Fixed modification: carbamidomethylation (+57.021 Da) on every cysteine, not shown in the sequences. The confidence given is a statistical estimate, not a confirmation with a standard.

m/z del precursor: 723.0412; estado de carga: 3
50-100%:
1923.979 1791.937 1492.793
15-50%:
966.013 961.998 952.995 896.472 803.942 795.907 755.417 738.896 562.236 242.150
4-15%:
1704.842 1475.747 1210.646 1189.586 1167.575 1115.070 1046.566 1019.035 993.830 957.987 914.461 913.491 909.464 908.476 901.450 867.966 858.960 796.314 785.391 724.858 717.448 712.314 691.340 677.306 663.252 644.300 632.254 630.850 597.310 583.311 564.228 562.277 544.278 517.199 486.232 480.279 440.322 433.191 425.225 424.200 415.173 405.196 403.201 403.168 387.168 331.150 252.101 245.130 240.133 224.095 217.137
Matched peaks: y6 717.448, y9 +EEA 1046.566, y13 1492.793, y15^2 +EI 867.966, y16 +G 1791.937, y16^2 896.472, y17^2 +M 961.998, b2 +MI 245.130, b4 +MG 433.191, b5 +E 562.236, y13-NH3 1475.747, y15-H2O^2 858.960, y17-H2O^2 952.995, a2 217.137, a4 405.196
Call: MIMGEIPVSYEEASELLKK [fairly confident]
Elemental formula: C96H159N21O31S2
Mass error: +3.0 ppm
Intensity explained: 41%
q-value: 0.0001
Taxon: Flavobacterium johnsoniae

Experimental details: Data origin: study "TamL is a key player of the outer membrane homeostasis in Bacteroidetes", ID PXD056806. Sample source (organism): Flavobacterium johnsoniae. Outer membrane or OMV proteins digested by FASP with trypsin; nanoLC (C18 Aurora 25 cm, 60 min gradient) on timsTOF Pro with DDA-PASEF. Conditions of this sample: medium: CYE medium. Enzyme used for proteolysis: trypsin. The mass spectrometer was timsTOF Pro.